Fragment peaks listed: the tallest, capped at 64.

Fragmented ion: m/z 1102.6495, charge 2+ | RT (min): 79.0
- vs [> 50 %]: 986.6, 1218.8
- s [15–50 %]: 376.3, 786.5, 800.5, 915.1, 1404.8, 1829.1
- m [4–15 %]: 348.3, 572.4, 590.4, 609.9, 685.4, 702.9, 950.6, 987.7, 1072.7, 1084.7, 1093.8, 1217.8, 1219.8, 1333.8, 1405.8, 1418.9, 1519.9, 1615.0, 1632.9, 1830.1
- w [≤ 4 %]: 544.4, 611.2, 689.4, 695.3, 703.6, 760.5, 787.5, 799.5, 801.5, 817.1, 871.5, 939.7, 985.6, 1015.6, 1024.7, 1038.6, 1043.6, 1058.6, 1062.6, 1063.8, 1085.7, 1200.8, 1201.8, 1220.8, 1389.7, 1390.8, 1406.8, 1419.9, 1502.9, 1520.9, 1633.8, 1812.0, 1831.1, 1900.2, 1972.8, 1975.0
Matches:
#1 [+304.2071]-APVIDADK[+304.2071]PVSSQLR 0.99
Modified residues: a TMTpro tag on the N-terminus and a TMTpro tag on K8; Precursor error: +1.0 ppm; Share of listed intensity explained: 89%; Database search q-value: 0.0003; Order not shown by the fragments: P2-V3, S11-L14
Fragment matches: y8 1218.8, b7 986.6, y10 1404.8, b5 800.5, y14 1829.1, y14²⁺ 915.1, y7 786.5, b1 376.3, b8 1418.9, y10²⁺ 702.9, y11 1519.9, y8 iso1 1219.8, y10 iso1 1405.8, b3 572.4, b7 iso1 987.7, y14 iso1 1830.1, y8²⁺ 609.9, y12 1632.9, b4 685.4, parent-H2O²⁺ 1093.8, y5 590.4, y9 1333.8, a1 348.3, y7 iso1 787.5, y8-H2O 1200.8, b6 871.5, b5 iso1 801.5, b14²⁺ 1015.6, y11 iso1 1520.9, y11²⁺ 760.5, a3 544.4, y12 iso1 1633.8, b8 iso1 1419.9, y6 689.4, y11-NH3 1502.9

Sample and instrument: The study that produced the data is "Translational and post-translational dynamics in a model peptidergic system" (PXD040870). Sample species: Rattus norvegicus. Sample conditions: strain: Sprague Dawley; material: supraoptic nucleus (neuronal cell bodies); group: treatments mixed within TMT plex: control and 48 h water deprivation; fraction: 13. Peptides were generated by digestion with trypsin. Measured on Orbitrap Fusion Lumos (CID). Fragments were measured at unit resolution, so match them within 0.5 m/z.